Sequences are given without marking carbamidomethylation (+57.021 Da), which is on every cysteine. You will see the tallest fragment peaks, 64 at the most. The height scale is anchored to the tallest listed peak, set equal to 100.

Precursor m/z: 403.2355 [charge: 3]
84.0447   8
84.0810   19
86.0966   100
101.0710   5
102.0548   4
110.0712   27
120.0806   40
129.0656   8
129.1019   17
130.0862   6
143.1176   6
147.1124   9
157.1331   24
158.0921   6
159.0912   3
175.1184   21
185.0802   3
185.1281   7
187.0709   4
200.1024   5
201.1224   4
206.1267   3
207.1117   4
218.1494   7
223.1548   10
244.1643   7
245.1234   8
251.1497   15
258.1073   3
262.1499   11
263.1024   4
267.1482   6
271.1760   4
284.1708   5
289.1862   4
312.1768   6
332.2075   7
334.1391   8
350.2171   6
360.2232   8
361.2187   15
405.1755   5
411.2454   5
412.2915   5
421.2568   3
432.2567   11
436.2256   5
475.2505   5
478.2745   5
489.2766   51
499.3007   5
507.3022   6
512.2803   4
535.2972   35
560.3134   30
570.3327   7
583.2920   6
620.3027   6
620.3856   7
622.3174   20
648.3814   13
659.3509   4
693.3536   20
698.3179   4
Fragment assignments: 86.0966 immonium L/I; 101.0710 internal AG-28; 110.0712 immonium H; 129.0656 internal AG; 157.1331 internal IA-28; 158.0921 y1-17; 175.1184 y1; 185.1281 internal IA; 200.1024 internal AGA; 223.1548 a2; 245.1234 y2-17; 251.1497 b2; 262.1499 y2; 332.2075 b3-18; 350.2171 b3; 361.2187 y3; 421.2568 b4; 432.2567 y4; 478.2745 b5; 489.2766 y5; 507.3022 a6; 535.2972 b6; 560.3134 y6; 620.3856 a7; 648.3814 b7
Interpretation: HLVAGGIAGAVSR
Match confidence: near certain
Other candidates: none close
Mods: none
Monoisotopic mass: 1206.6833 Da
Explained intensity: 60%
Bonds covered: 11 of 12
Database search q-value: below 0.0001

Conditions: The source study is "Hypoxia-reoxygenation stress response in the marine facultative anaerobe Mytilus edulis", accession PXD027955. The origin of the sample is Mytilus edulis. Experimental condition: material: digestive gland mitochondria; extract: phosphoprotein enrichment; treatment: normoxic control. Proteolysis was carried out with trypsin. The peptides were measured on Q Exactive.